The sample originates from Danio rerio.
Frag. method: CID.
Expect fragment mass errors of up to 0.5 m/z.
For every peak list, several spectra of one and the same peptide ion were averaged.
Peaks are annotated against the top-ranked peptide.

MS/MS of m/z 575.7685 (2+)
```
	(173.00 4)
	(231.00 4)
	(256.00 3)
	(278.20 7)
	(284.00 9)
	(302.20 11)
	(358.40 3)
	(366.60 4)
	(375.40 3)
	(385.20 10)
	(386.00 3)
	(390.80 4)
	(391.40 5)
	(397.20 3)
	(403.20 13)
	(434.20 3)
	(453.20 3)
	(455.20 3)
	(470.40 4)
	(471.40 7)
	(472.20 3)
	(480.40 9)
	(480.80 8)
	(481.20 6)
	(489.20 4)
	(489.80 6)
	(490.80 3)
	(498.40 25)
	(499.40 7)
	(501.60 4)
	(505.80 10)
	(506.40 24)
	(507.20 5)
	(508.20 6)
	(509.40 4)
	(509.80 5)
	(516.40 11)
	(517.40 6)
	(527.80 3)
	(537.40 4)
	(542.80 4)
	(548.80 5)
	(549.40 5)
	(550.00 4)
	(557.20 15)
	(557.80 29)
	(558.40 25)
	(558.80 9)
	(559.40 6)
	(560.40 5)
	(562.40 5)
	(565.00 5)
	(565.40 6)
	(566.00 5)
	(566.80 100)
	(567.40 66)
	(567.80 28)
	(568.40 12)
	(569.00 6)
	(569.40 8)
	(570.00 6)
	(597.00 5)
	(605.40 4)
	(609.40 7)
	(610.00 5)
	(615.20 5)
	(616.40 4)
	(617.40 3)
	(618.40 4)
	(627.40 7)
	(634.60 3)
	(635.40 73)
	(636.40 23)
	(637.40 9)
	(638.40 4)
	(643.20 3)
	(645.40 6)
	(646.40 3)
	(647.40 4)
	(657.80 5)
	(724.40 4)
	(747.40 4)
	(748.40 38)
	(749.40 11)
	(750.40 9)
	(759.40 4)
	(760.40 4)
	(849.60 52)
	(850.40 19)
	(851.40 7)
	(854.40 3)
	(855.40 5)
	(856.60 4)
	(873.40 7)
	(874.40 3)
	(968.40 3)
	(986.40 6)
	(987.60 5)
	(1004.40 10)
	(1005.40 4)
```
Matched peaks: 566.80 -> p-18^2, 635.40 -> y(5), 849.60 -> y(7), 748.40 -> y(6), 498.40 -> b(5)-18, 506.40 -> y(4), 636.40 -> y(5) M+1, 850.40 -> y(7) M+1, 403.20 -> b(4), 749.40 -> y(6) M+1, 302.20 -> b(3), 516.40 -> b(5), 385.20 -> b(4)-18, 1004.40 -> b(9), 284.00 -> b(3)-18, 499.40 -> b(5)-18 M+1, 873.40 -> b(8), 627.40 -> b(6)-18, 278.20 -> y(2), 986.40 -> b(9)-18, 645.40 -> b(6), 855.40 -> b(8)-18, 507.20 -> y(4) M+1, 987.60 -> b(9)-18 M+1, 391.40 -> y(3), 760.40 -> b(7), 1005.40 -> b(9) M+1, 173.00 -> b(2), 618.40 -> y(5)-17, 874.40 -> b(8) M+1, 646.40 -> b(6) M+1
Suggested sequence: DGETLEDLMK
Estimated probability: 99%
Alternatives: none
Formula: C47H79N11O20S | Theoretical neutral mass: 1149.5224 Da | Cleavages seen: 8 of 9 | From protein: Plastin-3 (pls3, Q6DG81) | Location: 253-262 | Order not fixed by the main ion series: D1-G2